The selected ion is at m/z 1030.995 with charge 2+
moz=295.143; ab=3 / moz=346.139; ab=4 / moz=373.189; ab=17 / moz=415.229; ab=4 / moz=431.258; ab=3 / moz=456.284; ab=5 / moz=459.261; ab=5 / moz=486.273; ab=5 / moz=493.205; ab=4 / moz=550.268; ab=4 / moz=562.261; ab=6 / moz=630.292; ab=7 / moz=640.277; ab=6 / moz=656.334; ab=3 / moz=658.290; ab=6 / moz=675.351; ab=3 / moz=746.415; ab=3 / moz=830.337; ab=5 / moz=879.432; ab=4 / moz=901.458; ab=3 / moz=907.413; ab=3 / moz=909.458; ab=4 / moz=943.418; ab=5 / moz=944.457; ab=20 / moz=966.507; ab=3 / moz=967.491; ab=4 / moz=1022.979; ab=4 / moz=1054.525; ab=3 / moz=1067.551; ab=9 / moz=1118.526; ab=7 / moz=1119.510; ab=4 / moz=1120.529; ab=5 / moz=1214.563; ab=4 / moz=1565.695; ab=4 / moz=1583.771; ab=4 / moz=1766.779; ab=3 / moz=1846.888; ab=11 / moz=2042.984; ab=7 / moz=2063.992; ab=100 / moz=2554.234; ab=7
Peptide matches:
1) VC(cam)LIGC(cam)GFSTGYGSAVN(deam)VAK	45%
Observed mass: 2059.975 Da
Annotation: b3 = 373.19; y11 = 1067.55; b4 = 486.27; a8 = 879.43; y9 = 909.46; y18++ = 901.46; b8 = 907.41; y8 = 746.42; y10 = 966.51

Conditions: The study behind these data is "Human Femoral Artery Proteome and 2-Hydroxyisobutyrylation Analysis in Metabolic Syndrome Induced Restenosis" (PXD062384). The sample was obtained from Homo sapiens. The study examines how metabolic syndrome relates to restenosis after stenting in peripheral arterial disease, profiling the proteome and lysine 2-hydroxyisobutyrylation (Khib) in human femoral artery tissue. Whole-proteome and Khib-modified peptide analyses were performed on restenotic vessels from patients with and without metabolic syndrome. Digestion: trypsin. Which instrument? timsTOF Pro. Fragment peaks have been charge-reduced to 1+ wherever their charge could be determined.